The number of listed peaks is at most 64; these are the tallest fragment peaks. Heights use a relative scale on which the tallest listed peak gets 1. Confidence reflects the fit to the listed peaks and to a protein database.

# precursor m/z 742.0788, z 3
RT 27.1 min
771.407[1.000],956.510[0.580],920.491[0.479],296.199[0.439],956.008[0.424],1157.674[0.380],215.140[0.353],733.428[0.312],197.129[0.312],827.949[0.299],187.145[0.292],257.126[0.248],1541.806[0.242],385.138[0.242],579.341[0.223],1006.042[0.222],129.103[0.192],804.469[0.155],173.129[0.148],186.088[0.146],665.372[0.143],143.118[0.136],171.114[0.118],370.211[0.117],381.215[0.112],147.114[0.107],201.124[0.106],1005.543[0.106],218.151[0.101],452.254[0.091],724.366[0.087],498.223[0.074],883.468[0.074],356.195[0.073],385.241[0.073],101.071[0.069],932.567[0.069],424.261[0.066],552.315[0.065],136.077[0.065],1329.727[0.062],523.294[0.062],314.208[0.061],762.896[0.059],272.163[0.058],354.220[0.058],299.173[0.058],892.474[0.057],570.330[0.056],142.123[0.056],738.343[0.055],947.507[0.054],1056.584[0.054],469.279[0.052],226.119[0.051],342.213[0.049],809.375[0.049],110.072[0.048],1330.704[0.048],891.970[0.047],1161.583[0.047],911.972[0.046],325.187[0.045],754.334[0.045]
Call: LTVAGQLPDGDPQKAPLAAYAK
Confidence in the match: 99%
Chemical formula: C100H162N26O31
Theoretical neutral mass: 2223.1899 Da
Bonds covered: 16 of 21
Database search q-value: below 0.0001
Protein match: ABC transporter substrate-binding protein (C3Y92_04315, A0A4P6HIW7)
Protein positions: 273-294
Observed mass: 2223.215 Da
Stretches of unproven order: L1-T2, P8-D9, G10-D11, P12-Q13, P16-L17
Ions assigned: 101.07 immonium Q; 129.10 y1-H2O; 136.08 immonium Y; 143.12 internal-VA-CO; 147.11 y1; 171.11 internal-VA; 186.09 internal-GQ; 187.15 a2; 197.13 b2-H2O; 201.12 y2-NH3; 215.14 b2; 218.15 y2; 226.12 internal-PQ; 257.13 internal-AGQ; 272.16 internal-TVA; 296.20 b3-H2O; 299.17 internal-GQL; 314.21 b3; 356.20 internal-VAGQ; 370.21 internal-AGQL; 381.22 y3; 385.14 internal-PDGD; 424.26 b5-H2O; 452.25 y4; 523.29 y5; 552.32 b6-H2O; 570.33 b6; 579.34 y11(2+); 665.37 y13(2+); 733.43 y7; 762.90 y15-NH3(2+); 771.41 y15(2+); 804.47 y8; 827.95 y16(2+); 883.47 y17-NH3(2+); 891.97 y17(2+); 892.47 y17(2+) 13C; 911.97 y18-NH3(2+); 920.49 y18(2+); 932.57 y9; 956.01 y19(2+); 956.51 y19(2+) 13C; 1005.54 y20(2+); 1006.04 y20(2+) 13C; 1157.67 y11; 1329.73 y13; 1541.81 y15

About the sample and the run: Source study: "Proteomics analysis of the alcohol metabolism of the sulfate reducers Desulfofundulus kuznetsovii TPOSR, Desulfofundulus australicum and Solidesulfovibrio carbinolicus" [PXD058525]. The sample: material: cells; genotype: wild type; treatment: electron donor: methanol; dose: 20 mM; medium: sulfate basal medium with cobalt and vitamin B12; time: mid-exponential phase. Enzyme: trypsin. The measurements used Orbitrap Exploris 480 as the mass spectrometer and HCD for fragmentation.